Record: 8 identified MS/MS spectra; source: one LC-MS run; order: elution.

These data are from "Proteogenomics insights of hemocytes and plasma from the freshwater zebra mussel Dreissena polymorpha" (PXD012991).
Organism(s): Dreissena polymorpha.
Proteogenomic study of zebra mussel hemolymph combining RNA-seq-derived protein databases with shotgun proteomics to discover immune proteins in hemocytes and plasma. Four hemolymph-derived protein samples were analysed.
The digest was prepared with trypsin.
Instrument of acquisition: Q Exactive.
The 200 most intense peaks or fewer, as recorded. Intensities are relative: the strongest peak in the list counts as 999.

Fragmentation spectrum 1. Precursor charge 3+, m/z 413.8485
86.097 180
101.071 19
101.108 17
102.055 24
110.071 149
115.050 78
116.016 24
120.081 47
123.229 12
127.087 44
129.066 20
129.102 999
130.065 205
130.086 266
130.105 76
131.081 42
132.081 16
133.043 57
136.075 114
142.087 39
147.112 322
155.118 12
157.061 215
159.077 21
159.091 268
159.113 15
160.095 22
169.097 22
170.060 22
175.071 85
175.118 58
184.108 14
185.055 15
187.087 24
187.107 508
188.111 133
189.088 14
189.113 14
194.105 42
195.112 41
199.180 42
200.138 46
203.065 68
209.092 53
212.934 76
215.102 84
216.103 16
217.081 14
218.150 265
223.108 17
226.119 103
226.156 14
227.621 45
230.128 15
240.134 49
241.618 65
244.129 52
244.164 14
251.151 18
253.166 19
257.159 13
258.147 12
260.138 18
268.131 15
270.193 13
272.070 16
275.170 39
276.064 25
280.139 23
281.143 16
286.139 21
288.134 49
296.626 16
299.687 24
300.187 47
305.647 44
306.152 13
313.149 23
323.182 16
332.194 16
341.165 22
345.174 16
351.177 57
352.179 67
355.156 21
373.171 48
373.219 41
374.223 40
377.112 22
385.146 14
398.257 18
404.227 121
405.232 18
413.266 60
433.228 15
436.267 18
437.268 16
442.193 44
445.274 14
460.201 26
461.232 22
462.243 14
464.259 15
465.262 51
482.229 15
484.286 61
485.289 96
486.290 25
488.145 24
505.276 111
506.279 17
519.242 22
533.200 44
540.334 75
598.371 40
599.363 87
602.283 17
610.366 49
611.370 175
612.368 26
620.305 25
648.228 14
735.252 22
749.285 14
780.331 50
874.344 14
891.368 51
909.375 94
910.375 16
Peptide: SDKEC(cam)DTWAK 99%
Calculated monoisotopic mass: 1238.5238 Da; Precursor error: -0.1 ppm
Explained peaks: K immonium at 101.11, E immonium at 102.06, y1-H2O at 129.10, y1-NH3 at 130.09, y1-H2O isotope at 130.11, C(cam) immonium at 133.04, y1 at 147.11, W immonium at 159.09, W immonium isotope at 160.10, a2 at 175.07, b2-H2O at 185.06, y3-NH3^2+ at 194.11, y2-H2O at 200.14, b2 at 203.07, y2 at 218.15, b3-H2O at 313.15, internal DKE at 373.17, internal C(cam)DT at 377.11, y3 at 404.23, y3 isotope at 405.23, b4-H2O at 442.19, b4 at 460.20, y4 at 505.28, y4 isotope at 506.28, y8^2+ at 519.24, internal DKEC(cam) at 533.20, y5-H2O at 602.28, y5 at 620.31, b6 at 735.25, y6 at 780.33, y7-H2O at 891.37, y7 at 909.38, y7 isotope at 910.38

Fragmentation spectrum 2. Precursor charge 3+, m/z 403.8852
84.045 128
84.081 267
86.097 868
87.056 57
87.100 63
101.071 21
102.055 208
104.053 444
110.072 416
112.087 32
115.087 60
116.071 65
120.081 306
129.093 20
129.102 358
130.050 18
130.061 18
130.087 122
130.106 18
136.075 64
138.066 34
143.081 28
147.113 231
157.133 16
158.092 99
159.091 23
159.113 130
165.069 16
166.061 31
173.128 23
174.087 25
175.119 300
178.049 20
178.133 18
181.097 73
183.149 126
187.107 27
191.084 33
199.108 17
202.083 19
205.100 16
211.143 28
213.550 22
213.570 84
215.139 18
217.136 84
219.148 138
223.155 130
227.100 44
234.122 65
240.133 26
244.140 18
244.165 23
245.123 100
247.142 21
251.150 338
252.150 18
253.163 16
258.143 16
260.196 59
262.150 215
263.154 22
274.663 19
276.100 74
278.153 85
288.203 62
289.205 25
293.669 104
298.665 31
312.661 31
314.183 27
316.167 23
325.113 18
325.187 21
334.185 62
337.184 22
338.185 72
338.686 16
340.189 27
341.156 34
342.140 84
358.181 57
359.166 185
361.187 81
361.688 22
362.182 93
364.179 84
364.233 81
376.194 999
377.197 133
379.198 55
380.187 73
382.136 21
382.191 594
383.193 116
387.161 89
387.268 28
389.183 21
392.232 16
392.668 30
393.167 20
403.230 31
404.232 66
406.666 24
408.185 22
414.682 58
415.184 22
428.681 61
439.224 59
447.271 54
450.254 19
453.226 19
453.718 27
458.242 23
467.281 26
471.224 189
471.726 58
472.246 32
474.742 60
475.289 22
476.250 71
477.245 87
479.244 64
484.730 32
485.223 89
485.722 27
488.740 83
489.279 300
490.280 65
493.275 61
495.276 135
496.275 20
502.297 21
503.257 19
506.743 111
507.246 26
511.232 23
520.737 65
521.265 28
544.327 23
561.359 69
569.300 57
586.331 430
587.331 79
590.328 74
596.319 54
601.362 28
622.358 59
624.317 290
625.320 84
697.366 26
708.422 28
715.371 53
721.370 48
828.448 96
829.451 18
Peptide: MLHIEPLNSR 99%
Calculated monoisotopic mass: 1208.6336 Da; Precursor error: +0.2 ppm
Explained peaks: E-H2O immonium at 84.05, L/I immonium at 86.10, N immonium at 87.06, L/I immonium isotope at 87.10, E immonium at 102.06, M immonium at 104.05, H immonium at 110.07, R-NH3 immonium at 112.09, y1-NH3 at 158.09, internal NS-CO at 174.09, y1 at 175.12, internal PL-CO at 183.15, internal NS at 202.08, internal PL at 211.14, a2 at 217.14, internal LH-CO at 223.16, y2-H2O at 244.14, y2-NH3 at 245.12, internal LH at 251.15, y2 at 262.15, y2 isotope at 263.15, y5^2+ at 293.67, b5^2+ at 312.66, internal PLN at 325.19, internal IEP at 340.19, y3-H2O at 358.18, y3-NH3 at 359.17, b6^2+ at 361.19, b6^2+ isotope at 361.69, b3-H2O at 364.18, internal LHI at 364.23, y3 at 376.19, y3 isotope at 377.20, b3 at 382.19, b3 isotope at 383.19, a4 at 467.28, y4-NH3 at 472.25, internal HIEP at 477.25, y4 at 489.28, y4 isotope at 490.28, internal LHIE at 493.28, b4 at 495.28, b4 isotope at 496.28, y5-NH3 at 569.30, y5 at 586.33, y5 isotope at 587.33, a5 at 596.32, b5 at 624.32, b5 isotope at 625.32, y6-H2O at 697.37, y6 at 715.37, b6 at 721.37, y7 at 828.45, y7 isotope at 829.45

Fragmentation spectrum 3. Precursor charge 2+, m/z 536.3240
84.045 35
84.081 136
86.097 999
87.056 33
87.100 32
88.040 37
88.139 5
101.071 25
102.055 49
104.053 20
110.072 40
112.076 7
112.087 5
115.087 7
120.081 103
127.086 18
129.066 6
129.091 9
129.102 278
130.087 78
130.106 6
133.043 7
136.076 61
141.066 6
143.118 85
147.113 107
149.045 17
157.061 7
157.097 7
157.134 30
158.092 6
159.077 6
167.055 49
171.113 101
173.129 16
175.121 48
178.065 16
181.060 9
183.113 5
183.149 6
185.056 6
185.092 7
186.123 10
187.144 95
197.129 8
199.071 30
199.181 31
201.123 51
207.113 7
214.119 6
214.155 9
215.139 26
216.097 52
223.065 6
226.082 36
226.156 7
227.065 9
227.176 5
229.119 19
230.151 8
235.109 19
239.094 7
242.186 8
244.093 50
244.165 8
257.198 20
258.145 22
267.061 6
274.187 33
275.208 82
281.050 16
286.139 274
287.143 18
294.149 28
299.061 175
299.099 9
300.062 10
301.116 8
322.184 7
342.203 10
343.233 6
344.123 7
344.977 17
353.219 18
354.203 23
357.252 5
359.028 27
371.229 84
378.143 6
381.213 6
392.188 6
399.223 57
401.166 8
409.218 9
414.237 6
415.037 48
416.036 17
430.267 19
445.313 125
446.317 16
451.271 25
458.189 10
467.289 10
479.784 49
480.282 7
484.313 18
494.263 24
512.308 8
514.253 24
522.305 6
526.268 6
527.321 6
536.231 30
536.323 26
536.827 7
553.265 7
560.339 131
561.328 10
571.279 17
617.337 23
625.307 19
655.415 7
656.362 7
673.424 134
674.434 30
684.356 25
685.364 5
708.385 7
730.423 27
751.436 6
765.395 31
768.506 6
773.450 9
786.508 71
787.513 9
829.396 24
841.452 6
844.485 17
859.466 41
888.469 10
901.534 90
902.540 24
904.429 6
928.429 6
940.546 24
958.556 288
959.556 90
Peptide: IGDLIDGLKK 99%
Calculated monoisotopic mass: 1070.6336 Da; Precursor error: -0.1 ppm
Explained peaks: K-NH3 immonium at 84.08, L/I immonium at 86.10, L/I immonium isotope at 87.10, D immonium at 88.04, y1-H2O at 129.10, y1-NH3 at 130.09, y1-H2O isotope at 130.11, a2 at 143.12, y1 at 147.11, b2 at 171.11, internal LI-CO at 199.18, internal DL-CO at 201.12, internal LI at 227.18, internal DL at 229.12, internal LK at 242.19, y2-H2O at 257.20, a3 at 258.15, y2 at 275.21, b3 at 286.14, b3 isotope at 287.14, internal DLI at 342.20, a4 at 371.23, b4-H2O at 381.21, b4 at 399.22, internal DGLK at 414.24, y4 at 445.31, y4 isotope at 446.32, y8^2+ at 451.27, y9^2+ at 479.78, y9^2+ isotope at 480.28, a5 at 484.31, b5 at 512.31, p-H2O^2+ at 527.32, p^2+ at 536.32, p^2+ isotope at 536.83, y5 at 560.34, y6-H2O at 655.42, a7 at 656.36, y6 at 673.42, b7 at 684.36, b7 isotope at 685.36, y7 at 786.51, y7 isotope at 787.51, y8 at 901.53, y8 isotope at 902.54, y9-H2O at 940.55, y9 at 958.56, y9 isotope at 959.56

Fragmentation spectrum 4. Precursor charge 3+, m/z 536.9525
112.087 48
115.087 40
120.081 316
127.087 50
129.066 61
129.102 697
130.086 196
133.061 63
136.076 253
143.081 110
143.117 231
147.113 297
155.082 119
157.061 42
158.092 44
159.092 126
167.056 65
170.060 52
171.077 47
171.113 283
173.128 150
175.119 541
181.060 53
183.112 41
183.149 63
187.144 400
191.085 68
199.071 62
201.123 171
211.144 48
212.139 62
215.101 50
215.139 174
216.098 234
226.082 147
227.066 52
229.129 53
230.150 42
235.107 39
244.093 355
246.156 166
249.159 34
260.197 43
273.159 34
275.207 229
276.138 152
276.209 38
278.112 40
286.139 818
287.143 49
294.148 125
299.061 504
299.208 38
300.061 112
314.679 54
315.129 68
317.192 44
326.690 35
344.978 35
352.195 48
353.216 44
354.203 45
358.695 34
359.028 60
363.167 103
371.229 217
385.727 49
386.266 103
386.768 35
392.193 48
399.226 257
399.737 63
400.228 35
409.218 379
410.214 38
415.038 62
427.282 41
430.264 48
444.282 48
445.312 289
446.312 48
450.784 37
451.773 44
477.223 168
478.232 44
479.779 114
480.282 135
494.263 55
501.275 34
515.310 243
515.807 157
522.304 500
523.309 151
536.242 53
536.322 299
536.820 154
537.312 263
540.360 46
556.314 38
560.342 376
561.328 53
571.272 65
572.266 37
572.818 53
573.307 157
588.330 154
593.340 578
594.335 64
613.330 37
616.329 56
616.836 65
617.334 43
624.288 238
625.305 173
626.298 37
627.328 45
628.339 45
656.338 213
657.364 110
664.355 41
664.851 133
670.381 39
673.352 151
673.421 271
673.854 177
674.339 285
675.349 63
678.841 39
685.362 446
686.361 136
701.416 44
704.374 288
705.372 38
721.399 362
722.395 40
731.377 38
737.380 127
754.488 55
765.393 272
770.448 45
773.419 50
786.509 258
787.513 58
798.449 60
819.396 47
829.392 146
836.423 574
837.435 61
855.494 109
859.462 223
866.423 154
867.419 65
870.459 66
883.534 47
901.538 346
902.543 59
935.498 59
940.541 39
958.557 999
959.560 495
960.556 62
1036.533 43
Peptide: M(ox)KSPLTVDQALYAR 99%
Calculated monoisotopic mass: 1607.8341 Da; Precursor error: +1.0 ppm
Explained peaks: R-NH3 immonium at 112.09, Y immonium at 136.08, y1-NH3 at 158.09, y1 at 175.12, b2-CH4SO at 212.14, y2-NH3 at 229.13, y2 at 246.16, b2 at 276.14, internal DQA at 315.13, b3 at 363.17, y3-NH3 at 392.19, y3 at 409.22, y4 at 522.30, y4 isotope at 523.31, b5 at 573.31, y5 at 593.34, b6-H2O at 656.34, b12-H2O^2+ at 673.35, b12-H2O^2+ isotope at 673.85, y6-NH3 at 704.37, y6-NH3 isotope at 705.37, y6 at 721.40, b7 at 773.42, y7-NH3 at 819.40, y7 at 836.42, y7 isotope at 837.44, y8 at 935.50, y9 at 1036.53
Likely interfering peptide: IGDLIDGLKK, 2+, precursor 536.32. Ions: y1 at 147.11, b2 at 171.11, y2 at 275.21, b3 at 286.14, b4 at 399.23, y4 at 445.31, y5 at 560.34, y6 at 673.42, y7 at 786.51, y8 at 901.54, y9 at 958.56

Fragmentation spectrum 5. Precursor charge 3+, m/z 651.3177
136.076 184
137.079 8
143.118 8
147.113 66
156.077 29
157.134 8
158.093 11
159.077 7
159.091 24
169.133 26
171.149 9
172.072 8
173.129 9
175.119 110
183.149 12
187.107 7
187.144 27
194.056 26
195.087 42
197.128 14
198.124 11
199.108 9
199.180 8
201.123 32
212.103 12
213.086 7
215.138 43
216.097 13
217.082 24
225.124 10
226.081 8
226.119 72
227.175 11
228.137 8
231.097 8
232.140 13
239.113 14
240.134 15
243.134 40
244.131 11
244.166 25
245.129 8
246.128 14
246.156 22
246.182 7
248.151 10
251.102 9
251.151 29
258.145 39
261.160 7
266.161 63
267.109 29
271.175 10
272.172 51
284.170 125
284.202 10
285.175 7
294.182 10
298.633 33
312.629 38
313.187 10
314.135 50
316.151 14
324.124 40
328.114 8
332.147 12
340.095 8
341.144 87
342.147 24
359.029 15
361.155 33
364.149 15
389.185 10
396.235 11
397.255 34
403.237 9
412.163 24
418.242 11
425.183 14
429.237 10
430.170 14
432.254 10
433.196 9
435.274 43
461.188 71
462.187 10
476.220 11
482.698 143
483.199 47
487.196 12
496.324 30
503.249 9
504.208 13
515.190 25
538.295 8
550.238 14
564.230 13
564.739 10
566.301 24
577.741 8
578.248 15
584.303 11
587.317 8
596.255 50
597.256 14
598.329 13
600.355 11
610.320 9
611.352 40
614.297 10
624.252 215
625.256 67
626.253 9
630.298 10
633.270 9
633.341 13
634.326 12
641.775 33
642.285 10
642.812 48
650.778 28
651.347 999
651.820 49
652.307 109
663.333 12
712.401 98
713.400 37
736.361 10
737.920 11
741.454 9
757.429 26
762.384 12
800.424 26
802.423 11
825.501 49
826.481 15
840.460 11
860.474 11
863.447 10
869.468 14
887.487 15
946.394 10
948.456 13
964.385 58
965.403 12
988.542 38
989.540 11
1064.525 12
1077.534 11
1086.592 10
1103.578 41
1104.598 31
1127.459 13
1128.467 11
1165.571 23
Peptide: HGHEYPQDYLTDVIHK 99%
Calculated monoisotopic mass: 1950.9224 Da; Precursor error: +4.5 ppm
Explained peaks: Y immonium at 136.08, Y immonium isotope at 137.08, y1 at 147.11, internal LT-CO at 187.14, b2 at 195.09, internal LT-H2O at 197.13, internal PQ-CO at 198.12, internal LT at 215.14, internal TD at 217.08, internal PQ at 226.12, b4^2+ at 231.10, internal HE-CO at 239.11, internal IH at 251.15, y2-H2O at 266.16, internal HE at 267.11, y2 at 284.17, y2 isotope at 285.18, b5^2+ at 312.63, b3-H2O at 314.14, internal TDV at 316.15, b3 at 332.15, internal PQD at 341.14, internal PQD isotope at 342.15, b6^2+ at 361.16, y3 at 397.26, internal HEY-H2O at 412.16, b7^2+ at 425.18, internal LTDV at 429.24, internal HEY at 430.17, a4 at 433.20, b4 at 461.19, b4 isotope at 462.19, b8^2+ at 482.70, b8^2+ isotope at 483.20, internal GHEY at 487.20, y4 at 496.32, internal YPQD at 504.21, b9^2+ at 564.23, a5 at 596.26, a5 isotope at 597.26, y5 at 611.35, b5 at 624.25, b5 isotope at 625.26, y6 at 712.40, y6 isotope at 713.40, b8 at 964.39, y8 at 988.54, y8 isotope at 989.54, y9 at 1103.58, b9 at 1127.46, b9 isotope at 1128.47

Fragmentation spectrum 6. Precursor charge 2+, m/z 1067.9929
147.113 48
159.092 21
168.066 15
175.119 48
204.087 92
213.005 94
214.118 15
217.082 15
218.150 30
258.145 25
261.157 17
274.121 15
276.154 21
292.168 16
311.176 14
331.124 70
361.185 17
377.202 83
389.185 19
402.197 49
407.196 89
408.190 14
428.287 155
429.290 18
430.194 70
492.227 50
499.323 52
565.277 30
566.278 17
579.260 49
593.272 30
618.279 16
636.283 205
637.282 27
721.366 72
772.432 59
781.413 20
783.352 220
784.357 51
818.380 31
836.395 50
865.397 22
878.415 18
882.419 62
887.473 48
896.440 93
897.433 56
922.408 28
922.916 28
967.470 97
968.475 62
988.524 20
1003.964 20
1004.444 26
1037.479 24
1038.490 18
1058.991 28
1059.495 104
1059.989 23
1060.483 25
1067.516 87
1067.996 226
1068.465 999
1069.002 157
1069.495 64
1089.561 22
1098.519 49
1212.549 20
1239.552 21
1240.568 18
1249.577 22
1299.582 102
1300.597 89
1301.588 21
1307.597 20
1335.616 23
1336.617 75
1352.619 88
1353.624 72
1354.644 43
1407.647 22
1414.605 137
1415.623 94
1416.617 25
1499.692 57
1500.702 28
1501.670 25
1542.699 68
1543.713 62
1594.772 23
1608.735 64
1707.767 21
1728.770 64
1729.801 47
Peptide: KYDWKDSNMALFGSDTEK 99%
Calculated monoisotopic mass: 2133.9677 Da; Precursor error: +1.7 ppm
Explained peaks: y1 at 147.11, W immonium at 159.09, internal DT at 217.08, y2-H2O at 258.15, internal LF at 261.16, y2 at 276.15, b2 at 292.17, y3 at 377.20, b3-H2O at 389.19, b3 at 407.20, y4 at 492.23, a4 at 565.28, a4 isotope at 566.28, y5 at 579.26, b4 at 593.27, y6-H2O at 618.28, y6 at 636.28, y6 isotope at 637.28, b5 at 721.37, y7 at 783.35, y7 isotope at 784.36, b6-H2O at 818.38, b6 at 836.40, y8-H2O at 878.42, y8 at 896.44, y16^2+ at 922.41, y16^2+ isotope at 922.92, y9 at 967.47, y9 isotope at 968.48, b8 at 1037.48, b8 isotope at 1038.49, p-H2O^2+ at 1058.99, p-NH3^2+ at 1059.50, p-NH3^2+ isotope at 1059.99, p-NH3^2+ 2nd isotope at 1060.48, y10 at 1098.52, y11 at 1212.55, b10 at 1239.55, y12 at 1299.58, b11-NH3 at 1335.62, b11 at 1352.62, b11 isotope at 1353.62, y13 at 1414.61, b12 at 1499.69, b12 isotope at 1500.70, y14 at 1542.70, y14 isotope at 1543.71, y15 at 1728.77

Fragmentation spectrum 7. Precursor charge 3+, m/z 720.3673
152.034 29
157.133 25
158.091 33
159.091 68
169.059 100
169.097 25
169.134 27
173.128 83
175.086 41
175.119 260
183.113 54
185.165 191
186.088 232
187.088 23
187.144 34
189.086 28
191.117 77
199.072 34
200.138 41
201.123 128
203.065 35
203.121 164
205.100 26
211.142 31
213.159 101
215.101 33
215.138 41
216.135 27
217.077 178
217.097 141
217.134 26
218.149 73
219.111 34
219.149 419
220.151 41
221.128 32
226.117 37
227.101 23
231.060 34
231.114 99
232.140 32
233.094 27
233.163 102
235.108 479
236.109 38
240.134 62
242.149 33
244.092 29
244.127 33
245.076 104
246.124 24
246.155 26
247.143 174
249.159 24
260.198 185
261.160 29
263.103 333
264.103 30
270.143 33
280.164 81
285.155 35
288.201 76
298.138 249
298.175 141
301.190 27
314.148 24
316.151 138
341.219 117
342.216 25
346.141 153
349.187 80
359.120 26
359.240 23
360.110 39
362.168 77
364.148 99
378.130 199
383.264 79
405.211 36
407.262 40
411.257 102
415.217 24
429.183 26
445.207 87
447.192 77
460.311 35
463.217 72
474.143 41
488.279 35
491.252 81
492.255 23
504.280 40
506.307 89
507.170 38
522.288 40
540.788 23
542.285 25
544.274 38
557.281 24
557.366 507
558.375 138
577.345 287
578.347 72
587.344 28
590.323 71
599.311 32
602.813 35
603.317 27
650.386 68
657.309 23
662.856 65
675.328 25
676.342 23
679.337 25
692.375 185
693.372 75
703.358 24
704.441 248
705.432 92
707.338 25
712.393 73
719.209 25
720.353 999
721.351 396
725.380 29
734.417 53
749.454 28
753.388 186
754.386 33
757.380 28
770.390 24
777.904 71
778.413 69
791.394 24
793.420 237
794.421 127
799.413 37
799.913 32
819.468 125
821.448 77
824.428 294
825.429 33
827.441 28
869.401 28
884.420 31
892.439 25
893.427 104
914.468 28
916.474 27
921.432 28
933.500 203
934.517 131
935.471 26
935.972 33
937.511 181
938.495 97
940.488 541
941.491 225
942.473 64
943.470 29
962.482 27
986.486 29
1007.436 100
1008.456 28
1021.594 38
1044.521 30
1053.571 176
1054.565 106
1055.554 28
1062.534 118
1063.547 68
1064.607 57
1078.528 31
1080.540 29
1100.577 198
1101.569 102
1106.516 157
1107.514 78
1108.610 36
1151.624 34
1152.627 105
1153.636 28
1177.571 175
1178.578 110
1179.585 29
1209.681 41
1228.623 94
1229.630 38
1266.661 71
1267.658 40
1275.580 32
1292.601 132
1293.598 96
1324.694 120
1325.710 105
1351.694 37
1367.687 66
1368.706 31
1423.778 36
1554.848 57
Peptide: GQVDSYDKNVIFTDAFIAR 99%
Calculated monoisotopic mass: 2158.0695 Da; Precursor error: +4.9 ppm
Explained peaks: a2 at 158.09, b2-NH3 at 169.06, y1 at 175.12, b2 at 186.09, y2 at 246.16, b3 at 285.16, y3-NH3 at 342.22, internal FTD-H2O at 346.14, y3 at 359.24, internal FTD at 364.15, y4 at 506.31, y5 at 577.35, y5 isotope at 578.35, b12-NH3^2+ at 675.33, y6 at 692.38, y6 isotope at 693.37, y7 at 793.42, y7 isotope at 794.42, y8 at 940.49, y8 isotope at 941.49, b9 at 1007.44, y9 at 1053.57, y9 isotope at 1054.57, b10 at 1106.52, b10 isotope at 1107.51, y10 at 1152.63, y10 isotope at 1153.64
Likely interfering peptide: FDDENDFPSLIK, 2+, precursor 720.34. Ions: y2 at 260.20, b2 at 263.10, b3 at 378.13, y4 at 460.31, b4 at 507.17, y5 at 557.37, y8 at 933.50, y10 at 1177.57, y11 at 1292.60

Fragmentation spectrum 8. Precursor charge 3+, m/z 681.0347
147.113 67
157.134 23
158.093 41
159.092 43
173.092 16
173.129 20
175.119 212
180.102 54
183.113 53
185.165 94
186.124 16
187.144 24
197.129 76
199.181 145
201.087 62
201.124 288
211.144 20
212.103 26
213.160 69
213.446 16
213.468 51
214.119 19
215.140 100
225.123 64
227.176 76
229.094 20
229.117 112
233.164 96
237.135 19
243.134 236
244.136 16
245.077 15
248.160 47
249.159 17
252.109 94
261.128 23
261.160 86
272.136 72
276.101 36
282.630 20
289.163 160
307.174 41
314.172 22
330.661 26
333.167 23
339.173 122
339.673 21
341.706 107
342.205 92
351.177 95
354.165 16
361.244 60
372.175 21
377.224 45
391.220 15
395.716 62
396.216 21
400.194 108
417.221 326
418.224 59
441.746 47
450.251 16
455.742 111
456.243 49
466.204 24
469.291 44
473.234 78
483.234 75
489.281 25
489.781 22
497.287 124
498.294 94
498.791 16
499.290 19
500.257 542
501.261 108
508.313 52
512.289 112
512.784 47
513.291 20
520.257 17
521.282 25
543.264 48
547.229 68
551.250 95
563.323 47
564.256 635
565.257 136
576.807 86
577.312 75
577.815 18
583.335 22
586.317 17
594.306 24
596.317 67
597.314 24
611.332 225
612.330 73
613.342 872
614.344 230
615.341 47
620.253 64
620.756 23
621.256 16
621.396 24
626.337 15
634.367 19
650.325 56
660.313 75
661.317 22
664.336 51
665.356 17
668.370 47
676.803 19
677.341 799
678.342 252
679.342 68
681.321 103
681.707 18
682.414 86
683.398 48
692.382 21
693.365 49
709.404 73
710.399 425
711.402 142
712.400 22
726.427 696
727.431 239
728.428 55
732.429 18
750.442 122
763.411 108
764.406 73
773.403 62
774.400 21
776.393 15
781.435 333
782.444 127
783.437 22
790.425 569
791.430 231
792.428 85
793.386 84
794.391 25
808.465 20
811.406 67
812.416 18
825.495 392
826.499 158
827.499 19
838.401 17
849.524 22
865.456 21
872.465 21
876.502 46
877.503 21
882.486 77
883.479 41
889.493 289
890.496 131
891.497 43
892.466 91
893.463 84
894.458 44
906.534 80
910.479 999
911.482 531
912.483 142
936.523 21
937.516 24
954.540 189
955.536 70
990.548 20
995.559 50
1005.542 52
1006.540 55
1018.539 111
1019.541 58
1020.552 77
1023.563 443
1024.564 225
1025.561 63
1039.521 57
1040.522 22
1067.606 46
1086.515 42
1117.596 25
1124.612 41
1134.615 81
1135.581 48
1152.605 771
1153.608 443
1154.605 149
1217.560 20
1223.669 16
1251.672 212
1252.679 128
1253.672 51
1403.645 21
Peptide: FLVHNVAELEVLLM(ox)QNR 99%
Calculated monoisotopic mass: 2040.0826 Da; Precursor error: -0.2 ppm
Explained peaks: y1-NH3 at 158.09, internal AE-CO at 173.09, y1 at 175.12, internal LV-CO at 185.17, internal NV-CO at 186.12, internal LL-CO at 199.18, internal AE at 201.09, internal EV-CO at 201.12, internal LV at 213.16, internal NV at 214.12, internal EL-CO at 215.14, internal EL-H2O at 225.12, internal LL at 227.18, internal EV at 229.12, a2 at 233.16, internal VH at 237.14, internal EL at 243.13, internal EL isotope at 244.14, internal HN at 252.11, internal LM(ox) at 261.13, b2 at 261.16, y2-NH3 at 272.14, internal M(ox)Q at 276.10, y4^2+ at 282.63, y2 at 289.16, y5-CH4SO^2+ at 307.17, internal AEL at 314.17, y5-NH3^2+ at 330.66, y5^2+ at 339.17, y5^2+ isotope at 339.67, internal LEV at 342.21, internal VHN at 351.18, internal ELE-H2O at 354.17, internal ELE at 372.18, b7^2+ at 391.22, y6^2+ at 395.72, y6^2+ isotope at 396.22, y3-NH3 at 400.19, y3 at 417.22, y3 isotope at 418.22, b8^2+ at 455.74, b8^2+ isotope at 456.24, a4 at 469.29, b4 at 497.29, y4-CH4SO at 500.26, y4-CH4SO isotope at 501.26, b9^2+ at 512.29, y4-NH3 at 547.23, y4 at 564.26, y4 isotope at 565.26, b10^2+ at 576.81, b10^2+ isotope at 577.31, b10^2+ 2nd isotope at 577.82, a5 at 583.34, b5-NH3 at 594.31, b5 at 611.33, b5 isotope at 612.33, y5-CH4SO at 613.34, y5-CH4SO isotope at 614.34, b11^2+ at 626.34, y5-NH3 at 660.31, y5-NH3 isotope at 661.32, y5 at 677.34, y5 isotope at 678.34, y5 2nd isotope at 679.34, b6-H2O at 692.38, b6 at 710.40, b6 isotope at 711.40, b6 2nd isotope at 712.40, y6-CH4SO at 726.43, y6-CH4SO isotope at 727.43, y6-CH4SO 2nd isotope at 728.43, y6-NH3 at 773.40, y6-NH3 isotope at 774.40, b7 at 781.44, b7 isotope at 782.44, y6 at 790.43, y6 isotope at 791.43, y6 2nd isotope at 792.43, y7-CH4SO at 825.50, y7-CH4SO isotope at 826.50, y7-CH4SO 2nd isotope at 827.50, y7-NH3 at 872.47, a8 at 882.49, y7 at 889.49, y7 isotope at 890.50, y7 2nd isotope at 891.50, b8-H2O at 892.47, b8-H2O isotope at 893.46, b8 at 910.48, b8 isotope at 911.48, b8 2nd isotope at 912.48, y8-CH4SO at 954.54, y8-CH4SO isotope at 955.54, b9-NH3 at 1006.54, y8 at 1018.54, y8 isotope at 1019.54, b9 at 1023.56, b9 isotope at 1024.56, b9 2nd isotope at 1025.56, a10 at 1124.61, b10-NH3 at 1135.58, b10 at 1152.61, b10 isotope at 1153.61, b10 2nd isotope at 1154.61, b11 at 1251.67, b11 isotope at 1252.68, b11 2nd isotope at 1253.67